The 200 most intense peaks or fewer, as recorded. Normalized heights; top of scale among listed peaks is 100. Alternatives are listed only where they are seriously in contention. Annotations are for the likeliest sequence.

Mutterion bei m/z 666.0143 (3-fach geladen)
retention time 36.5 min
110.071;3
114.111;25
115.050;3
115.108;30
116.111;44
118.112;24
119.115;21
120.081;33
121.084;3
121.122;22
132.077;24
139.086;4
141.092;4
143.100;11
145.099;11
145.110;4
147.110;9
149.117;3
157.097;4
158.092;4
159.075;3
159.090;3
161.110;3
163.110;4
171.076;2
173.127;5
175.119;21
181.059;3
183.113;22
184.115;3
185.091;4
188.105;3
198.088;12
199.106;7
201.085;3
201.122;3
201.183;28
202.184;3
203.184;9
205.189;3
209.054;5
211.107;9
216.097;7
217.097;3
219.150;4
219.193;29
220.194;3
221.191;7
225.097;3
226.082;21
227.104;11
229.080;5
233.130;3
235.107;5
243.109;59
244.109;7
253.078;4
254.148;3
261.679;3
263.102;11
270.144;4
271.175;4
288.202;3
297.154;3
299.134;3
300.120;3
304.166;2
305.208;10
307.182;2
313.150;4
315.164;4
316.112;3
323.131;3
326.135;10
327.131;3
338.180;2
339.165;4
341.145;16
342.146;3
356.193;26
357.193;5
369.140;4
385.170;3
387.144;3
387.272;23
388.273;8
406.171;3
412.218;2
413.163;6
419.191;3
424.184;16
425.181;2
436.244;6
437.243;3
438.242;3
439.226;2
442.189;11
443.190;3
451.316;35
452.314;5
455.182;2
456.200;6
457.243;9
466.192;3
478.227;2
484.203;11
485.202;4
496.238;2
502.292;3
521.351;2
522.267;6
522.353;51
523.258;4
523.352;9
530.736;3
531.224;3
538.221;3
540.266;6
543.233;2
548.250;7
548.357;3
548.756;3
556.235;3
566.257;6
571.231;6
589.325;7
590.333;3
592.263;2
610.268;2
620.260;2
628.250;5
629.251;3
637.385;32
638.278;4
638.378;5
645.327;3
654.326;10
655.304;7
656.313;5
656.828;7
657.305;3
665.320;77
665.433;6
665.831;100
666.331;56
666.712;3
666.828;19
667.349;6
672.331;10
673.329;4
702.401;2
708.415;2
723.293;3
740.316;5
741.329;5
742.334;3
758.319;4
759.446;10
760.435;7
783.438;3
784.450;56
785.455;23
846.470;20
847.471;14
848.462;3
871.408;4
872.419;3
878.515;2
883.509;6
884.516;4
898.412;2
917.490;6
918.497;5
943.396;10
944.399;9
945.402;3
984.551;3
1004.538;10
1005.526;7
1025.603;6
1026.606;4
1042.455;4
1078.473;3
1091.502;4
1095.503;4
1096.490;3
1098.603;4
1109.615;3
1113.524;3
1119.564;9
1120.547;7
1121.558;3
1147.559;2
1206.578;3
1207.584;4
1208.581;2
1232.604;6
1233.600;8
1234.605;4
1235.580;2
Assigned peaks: 451.32 [y1] | 522.35 [y2] | 261.68 [y2(2+)] | 637.39 [y3] | 784.45 [y4] | 883.51 [y5] | 984.55 [y6] | 1098.60 [y7] | 243.11 [b2] | 356.19 [b3] | 457.24 [b4] | 672.33 [b6] | 898.41 [b8] | 1113.52 [b10] | 225.10 [b2-H2O] | 226.08 [b2-NH3] | 338.18 [b3-H2O] | 339.17 [b3-NH3] | 439.23 [b4-H2O] | 540.27 [b5-H2O] | 654.33 [b6-H2O] | 655.30 [b6-NH3] | 1095.50 [b10-H2O] | 1096.49 [b10-NH3] | 297.15 [internal NTV-H2O] | 313.15 [internal TNP] | 315.16 [internal NTV] | 341.15 [internal NPE] | 442.19 [internal TNPE] | 114.11 [tag reporter] | 115.11 [tag reporter] | 116.11 [tag reporter] | 118.11 [tag reporter] | 119.12 [tag reporter] | 121.12 [tag reporter] | 244.11 [b2 M+1] | 342.15 [internal NPE M+1] | 357.19 [b3 M+1] | 443.19 [internal TNPE M+1] | 523.35 [y2 M+1] | 656.31 [b6-NH3 M+1] | 673.33 [b6 M+1] | 785.46 [y4 M+1] | 884.52 [y5 M+1]
Potential peptides:
1. NQLTTNPENTVFDAK[iTRAQ8plex] - 0.99
Formula: C79[13C]7H138N23[15N]O30
Monoisotopic mass: 1995.0216 Da
Error: -0.3 ppm
Backbone bonds with an ion: 11 of 14
Measured neutral mass: 1995.021 Da
Stretches of unproven order: N1-Q2, T5-N6, P7-E8

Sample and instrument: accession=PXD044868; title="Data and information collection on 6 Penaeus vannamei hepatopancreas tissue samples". Taxon: Penaeus vannamei. Sample conditions: material: hepatopancreas; treatment: white spot syndrome virus infection; time: 12 h post infection. Peptides were produced with trypsin as the protease. Measurements were performed with Q Exactive HF as the instrument.